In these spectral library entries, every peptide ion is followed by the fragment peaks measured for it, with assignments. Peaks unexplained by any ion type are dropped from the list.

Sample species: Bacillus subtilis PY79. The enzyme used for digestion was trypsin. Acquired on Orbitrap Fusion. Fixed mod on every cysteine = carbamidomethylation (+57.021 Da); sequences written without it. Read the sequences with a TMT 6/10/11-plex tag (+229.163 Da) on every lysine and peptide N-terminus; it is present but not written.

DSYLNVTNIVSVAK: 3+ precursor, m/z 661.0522
136.076;12% [immonium Y]
200.140;5% [int LN-CO]
216.099;5% [int TN]
228.135;5% [int LN]
230.171;53% [whole tag]
345.198;4% [b(1)]
376.277;49% [y(1)]
432.231;5% [b(2)]
447.314;49% [y(2)]
529.357;4% [y(3)-NH3]
546.383;18% [y(3)]
567.299;5% [a(3)]
595.294;40% [b(3)]
633.415;53% [y(4)]
680.383;4% [a(4)]
708.379;49% [b(4)]
732.484;29% [y(5)]
794.428;6% [a(5)]
822.422;100% [b(5)]
893.494;5% [a(6)]
921.490;31% [b(6)]
1004.526;25% [b(7)-H2O]
1022.538;19% [b(7)]
1108.582;4% [a(8)]
1118.568;6% [b(8)-H2O]
1136.580;25% [b(8)]
1249.669;9% [b(9)]
Confidence in the match: firm